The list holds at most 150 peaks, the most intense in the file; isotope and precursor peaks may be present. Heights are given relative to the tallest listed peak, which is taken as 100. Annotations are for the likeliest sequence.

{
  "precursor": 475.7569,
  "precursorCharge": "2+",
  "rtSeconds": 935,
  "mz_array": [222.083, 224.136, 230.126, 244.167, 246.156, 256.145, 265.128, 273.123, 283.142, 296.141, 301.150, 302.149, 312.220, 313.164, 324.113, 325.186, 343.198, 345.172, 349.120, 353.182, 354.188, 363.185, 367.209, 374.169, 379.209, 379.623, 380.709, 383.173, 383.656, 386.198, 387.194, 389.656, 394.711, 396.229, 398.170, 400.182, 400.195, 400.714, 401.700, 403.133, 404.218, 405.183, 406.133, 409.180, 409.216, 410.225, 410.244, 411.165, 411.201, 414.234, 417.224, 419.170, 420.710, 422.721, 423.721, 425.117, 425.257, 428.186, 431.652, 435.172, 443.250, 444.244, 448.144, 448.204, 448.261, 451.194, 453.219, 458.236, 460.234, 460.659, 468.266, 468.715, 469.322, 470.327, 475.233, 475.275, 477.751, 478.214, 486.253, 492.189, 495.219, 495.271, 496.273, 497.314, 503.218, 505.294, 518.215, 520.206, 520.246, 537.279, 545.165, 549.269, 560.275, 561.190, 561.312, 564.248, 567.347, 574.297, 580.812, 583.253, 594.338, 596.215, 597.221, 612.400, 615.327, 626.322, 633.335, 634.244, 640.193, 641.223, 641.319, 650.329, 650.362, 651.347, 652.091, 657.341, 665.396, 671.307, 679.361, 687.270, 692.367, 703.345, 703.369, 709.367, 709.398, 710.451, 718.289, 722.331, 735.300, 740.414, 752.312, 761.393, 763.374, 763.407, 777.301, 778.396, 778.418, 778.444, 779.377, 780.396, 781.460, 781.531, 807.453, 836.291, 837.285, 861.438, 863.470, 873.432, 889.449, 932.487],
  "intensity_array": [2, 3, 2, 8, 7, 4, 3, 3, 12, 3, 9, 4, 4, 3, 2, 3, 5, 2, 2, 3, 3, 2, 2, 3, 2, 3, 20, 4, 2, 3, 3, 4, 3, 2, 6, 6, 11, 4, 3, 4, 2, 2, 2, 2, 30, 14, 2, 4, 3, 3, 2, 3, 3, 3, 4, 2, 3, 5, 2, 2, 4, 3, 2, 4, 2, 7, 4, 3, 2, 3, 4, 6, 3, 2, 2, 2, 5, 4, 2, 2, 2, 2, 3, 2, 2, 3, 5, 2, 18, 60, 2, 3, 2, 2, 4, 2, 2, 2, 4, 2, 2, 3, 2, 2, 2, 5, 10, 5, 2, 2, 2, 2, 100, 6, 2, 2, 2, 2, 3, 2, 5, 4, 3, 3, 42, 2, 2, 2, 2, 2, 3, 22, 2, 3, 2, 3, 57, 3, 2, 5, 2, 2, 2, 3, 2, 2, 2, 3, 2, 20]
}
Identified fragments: 650.362 y5, 537.279 y4, 778.418 y6, 409.216 y3, 761.393 y6-NH3, 520.246 y4-NH3, 283.142 b3-H2O, 633.335 y5-NH3, 301.150 b3, 246.156 y2, 343.198 int(TQL), 325.186 int(TQL-H2O), 414.234 b4, 396.229 b4-H2O
Rank 1: ATQLQYAR, 99%
PTMs: none
Formula: C41H67N13O13
Mass error: +1.2 ppm
Protein: Endoglucanase H (CCNA_02137, A0A0H3C9N9)
Species: Caulobacter vibrioides
Order not fixed by the main ion series: A1-T2, A7-R8

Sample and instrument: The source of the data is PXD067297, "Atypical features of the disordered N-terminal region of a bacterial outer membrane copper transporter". Biological source: Caulobacter vibrioides NA1000. Experimental condition: strain: NA1000; medium: PYE. Proteins were cut into peptides with trypsin. The peptides were measured on timsTOF Pro.